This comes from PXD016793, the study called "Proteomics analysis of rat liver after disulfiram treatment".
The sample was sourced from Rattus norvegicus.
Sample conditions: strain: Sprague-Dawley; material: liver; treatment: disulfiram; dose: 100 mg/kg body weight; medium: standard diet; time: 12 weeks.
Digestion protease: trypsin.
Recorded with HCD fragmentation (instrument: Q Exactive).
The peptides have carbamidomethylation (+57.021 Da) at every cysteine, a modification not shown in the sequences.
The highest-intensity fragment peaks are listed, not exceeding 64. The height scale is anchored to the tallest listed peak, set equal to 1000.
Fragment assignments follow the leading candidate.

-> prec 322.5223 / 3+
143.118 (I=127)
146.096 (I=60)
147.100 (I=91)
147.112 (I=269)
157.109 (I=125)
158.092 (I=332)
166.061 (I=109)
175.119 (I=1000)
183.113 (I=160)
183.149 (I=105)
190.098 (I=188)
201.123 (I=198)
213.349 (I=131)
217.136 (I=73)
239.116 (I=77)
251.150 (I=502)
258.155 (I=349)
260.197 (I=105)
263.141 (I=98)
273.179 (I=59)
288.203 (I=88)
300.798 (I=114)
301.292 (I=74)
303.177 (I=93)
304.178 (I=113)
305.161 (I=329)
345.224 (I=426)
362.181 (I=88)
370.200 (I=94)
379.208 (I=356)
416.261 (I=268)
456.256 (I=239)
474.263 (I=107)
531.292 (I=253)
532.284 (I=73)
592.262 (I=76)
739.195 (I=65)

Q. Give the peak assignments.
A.
175.119: y1 +R
288.203: y2 +L
345.224: y3 +G
474.263: y4 +E
251.150: b2 +LH
379.208: b3 +Q
157.109: y1-H2O
158.092: y1-NH3
456.256: y4-H2O
362.181: b3-NH3

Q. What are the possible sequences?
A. LHQLEGLR [0.99]

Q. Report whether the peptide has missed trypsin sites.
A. Zero missed sites.

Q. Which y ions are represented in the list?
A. y1, y2, y3 and y4.

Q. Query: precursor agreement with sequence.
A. Computed m/z 322.5224, giving -0.4 ppm error.

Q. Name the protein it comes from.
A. Molybdenum cofactor biosynthesis protein 1 (Mocs1, A6JIC9), residues 142 to 149.